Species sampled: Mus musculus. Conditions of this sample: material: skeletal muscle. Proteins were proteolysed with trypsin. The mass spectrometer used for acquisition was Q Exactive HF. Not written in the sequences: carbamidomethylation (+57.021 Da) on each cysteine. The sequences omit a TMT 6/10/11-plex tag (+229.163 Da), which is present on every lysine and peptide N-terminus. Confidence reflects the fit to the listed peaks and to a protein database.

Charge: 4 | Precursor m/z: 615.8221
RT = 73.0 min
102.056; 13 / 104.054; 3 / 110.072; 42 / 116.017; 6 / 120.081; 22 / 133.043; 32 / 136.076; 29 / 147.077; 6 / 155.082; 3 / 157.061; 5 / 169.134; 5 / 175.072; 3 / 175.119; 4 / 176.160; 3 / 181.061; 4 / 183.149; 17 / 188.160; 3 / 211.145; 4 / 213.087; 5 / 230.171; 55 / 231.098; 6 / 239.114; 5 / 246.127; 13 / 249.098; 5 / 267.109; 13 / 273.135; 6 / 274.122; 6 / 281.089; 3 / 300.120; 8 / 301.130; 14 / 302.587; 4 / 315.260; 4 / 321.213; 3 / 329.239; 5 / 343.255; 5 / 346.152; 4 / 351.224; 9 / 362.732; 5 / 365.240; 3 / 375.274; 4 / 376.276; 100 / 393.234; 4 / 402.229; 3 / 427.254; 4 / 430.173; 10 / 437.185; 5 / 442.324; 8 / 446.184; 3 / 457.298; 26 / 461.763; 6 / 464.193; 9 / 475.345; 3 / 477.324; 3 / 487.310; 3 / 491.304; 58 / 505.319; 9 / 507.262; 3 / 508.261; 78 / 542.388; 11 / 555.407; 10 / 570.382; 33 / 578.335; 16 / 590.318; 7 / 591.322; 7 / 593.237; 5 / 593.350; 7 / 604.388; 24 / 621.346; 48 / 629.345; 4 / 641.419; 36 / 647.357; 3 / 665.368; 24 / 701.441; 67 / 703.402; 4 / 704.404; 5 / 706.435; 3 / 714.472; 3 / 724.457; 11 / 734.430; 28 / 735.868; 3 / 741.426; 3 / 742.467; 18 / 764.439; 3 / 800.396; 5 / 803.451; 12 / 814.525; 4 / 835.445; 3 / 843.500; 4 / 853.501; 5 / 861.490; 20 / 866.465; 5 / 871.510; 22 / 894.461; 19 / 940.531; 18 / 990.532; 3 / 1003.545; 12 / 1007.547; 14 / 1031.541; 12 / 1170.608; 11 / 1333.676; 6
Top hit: YDLLCLYYHEPVSSDK
Certainty: secure
Mass error: +5.9 ppm
Bond coverage: 15 of 15
Source protein: Calsequestrin-2 (Casq2, O09161)
Protein positions: 49-64
Annotated peaks: y1 +K = 376.276; y2 +D = 491.304; y3 +S = 578.335; y4 +S = 665.368; y5 +V = 764.439; y6 +P = 861.490; y7 +E = 990.532; b1 +Y = 393.234; b2 +D = 508.261; b3 +L = 621.346; b4 +L = 734.430; b5 +C = 894.461; b6 +L = 1007.547; b7 +Y = 1170.608; b8 +Y = 1333.676; b9++ +H = 735.868; b10++ +E = 800.396; y4-H2O = 647.357; a1 = 365.240; a3 = 593.350; a4 = 706.435; a5 = 866.465; internal SS-CO = 147.077; internal SS-H2O = 157.061; internal SS = 175.072; internal HE-CO = 239.114; internal LC-CO = 246.127; internal HE-H2O = 249.098; internal HE = 267.109; internal YH-CO = 273.135; internal LC = 274.122; internal YH = 301.130; internal YHE = 430.173; internal CLY = 437.185; internal YYH = 464.193; internal YYHE = 593.237; E immonium = 102.056; H immonium = 110.072; C(cam) immonium = 133.043; Y immonium = 136.076; tag ion = 230.171